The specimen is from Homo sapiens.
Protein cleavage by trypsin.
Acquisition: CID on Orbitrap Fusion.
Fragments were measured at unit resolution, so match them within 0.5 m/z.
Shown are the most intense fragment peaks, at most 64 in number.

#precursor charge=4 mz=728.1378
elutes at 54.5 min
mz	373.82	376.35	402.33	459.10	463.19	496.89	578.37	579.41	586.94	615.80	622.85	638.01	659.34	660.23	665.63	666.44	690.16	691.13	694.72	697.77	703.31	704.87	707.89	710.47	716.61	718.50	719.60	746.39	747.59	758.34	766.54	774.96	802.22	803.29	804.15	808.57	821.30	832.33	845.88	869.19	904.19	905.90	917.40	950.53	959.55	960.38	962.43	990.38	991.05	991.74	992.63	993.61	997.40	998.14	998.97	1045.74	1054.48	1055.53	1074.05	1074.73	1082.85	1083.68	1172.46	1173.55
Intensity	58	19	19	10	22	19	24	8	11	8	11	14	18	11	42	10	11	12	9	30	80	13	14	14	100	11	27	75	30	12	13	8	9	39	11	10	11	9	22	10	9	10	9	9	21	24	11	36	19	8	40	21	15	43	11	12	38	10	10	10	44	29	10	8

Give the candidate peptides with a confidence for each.
1. (+229.16)-YLDSLGNPSANGLYDLALGPADSK(+229.16), 99%

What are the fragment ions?
y1 (376.35) | y2 (463.19) | y3 (578.37) | y5 (746.39) | y5^2+ (373.82) | y6 (803.29) | y13^2+ (774.96) | y14^2+ (832.33) | y17^2+ (959.55) | b5 (821.30) | b7 (992.63) | b18^2+ (1054.48) | b19^2+ (1082.85) | y3 M+1 (579.41) | y5 M+1 (747.59) | y6 M+1 (804.15) | b7 M+1 (993.61)

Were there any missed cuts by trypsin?
None present.

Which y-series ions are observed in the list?
y1, y2, y3, y5, y6, y13, y14 and y17.

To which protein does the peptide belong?
DNA-directed RNA polymerase I subunit RPA1 (POLR1A, O95602), residues 38 to 61.